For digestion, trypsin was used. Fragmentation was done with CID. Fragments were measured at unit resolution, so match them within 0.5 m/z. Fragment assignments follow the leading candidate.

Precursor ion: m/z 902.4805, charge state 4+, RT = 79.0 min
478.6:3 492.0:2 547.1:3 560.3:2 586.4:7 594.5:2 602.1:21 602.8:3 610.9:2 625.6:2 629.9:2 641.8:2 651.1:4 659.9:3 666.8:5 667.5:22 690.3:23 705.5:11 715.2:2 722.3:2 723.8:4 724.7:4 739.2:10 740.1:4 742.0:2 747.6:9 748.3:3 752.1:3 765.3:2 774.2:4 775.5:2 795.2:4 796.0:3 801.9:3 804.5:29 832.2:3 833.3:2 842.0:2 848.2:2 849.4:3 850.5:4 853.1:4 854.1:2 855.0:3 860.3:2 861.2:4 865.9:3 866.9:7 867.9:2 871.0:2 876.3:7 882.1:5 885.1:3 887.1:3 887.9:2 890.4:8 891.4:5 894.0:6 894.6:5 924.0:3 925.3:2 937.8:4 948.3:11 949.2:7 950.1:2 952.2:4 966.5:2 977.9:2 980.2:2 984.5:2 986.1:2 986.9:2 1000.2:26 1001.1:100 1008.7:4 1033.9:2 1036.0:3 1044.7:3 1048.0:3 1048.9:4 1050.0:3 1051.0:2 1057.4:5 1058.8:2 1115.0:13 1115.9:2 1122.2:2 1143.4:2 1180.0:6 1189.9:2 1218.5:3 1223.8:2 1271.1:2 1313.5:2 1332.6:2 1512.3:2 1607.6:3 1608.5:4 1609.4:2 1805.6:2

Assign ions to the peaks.
586.4	y(3)
690.3	b(10) 2+
705.5	y(14) 3+
804.5	b(12) 2+
849.4	b(5)
853.1	b(13) 2+
948.3	b(6)
949.2	b(6) 13C
952.2	y(12) 2+
1057.4	y(14) 2+
1115.0	y(15) 2+

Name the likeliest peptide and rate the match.
(+229.16)-SQFEQVTSNEDLPVPMENPYK(+229.16)EPLK(+229.16)
Reliability: near certain